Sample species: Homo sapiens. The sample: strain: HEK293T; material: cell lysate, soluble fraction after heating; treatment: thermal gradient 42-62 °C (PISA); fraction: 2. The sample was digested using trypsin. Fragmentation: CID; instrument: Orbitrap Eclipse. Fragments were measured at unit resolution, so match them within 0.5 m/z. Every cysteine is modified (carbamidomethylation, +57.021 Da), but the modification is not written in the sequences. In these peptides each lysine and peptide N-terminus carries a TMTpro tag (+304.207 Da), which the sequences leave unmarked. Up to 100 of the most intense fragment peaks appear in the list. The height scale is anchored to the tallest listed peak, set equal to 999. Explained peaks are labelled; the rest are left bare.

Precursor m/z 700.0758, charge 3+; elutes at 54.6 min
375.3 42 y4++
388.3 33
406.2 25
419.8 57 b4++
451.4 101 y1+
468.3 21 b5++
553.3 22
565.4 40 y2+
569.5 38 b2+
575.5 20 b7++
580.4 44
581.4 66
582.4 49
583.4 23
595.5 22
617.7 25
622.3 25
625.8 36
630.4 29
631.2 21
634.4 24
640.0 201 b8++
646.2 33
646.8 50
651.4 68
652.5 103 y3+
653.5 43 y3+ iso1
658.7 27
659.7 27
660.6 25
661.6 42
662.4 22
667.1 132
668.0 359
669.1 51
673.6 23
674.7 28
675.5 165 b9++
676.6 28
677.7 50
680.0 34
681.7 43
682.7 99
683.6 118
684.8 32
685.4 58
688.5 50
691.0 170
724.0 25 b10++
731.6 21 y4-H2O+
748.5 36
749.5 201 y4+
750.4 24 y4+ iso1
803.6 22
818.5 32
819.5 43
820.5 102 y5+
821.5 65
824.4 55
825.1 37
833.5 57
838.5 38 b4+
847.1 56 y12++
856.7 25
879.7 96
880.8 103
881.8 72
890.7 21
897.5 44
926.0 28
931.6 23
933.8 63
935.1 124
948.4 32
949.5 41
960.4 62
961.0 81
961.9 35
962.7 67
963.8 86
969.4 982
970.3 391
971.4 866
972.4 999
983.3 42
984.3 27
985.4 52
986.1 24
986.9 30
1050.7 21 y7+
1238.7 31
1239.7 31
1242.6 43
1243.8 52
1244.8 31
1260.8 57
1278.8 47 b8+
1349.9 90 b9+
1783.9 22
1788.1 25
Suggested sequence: TYLRPITEAPSNK
Chance of being right: 0.99
PTMs: only the fixed ones; Formula: C82[13C]14H158N20[15N]4O27; Cleavages seen: 11 of 12; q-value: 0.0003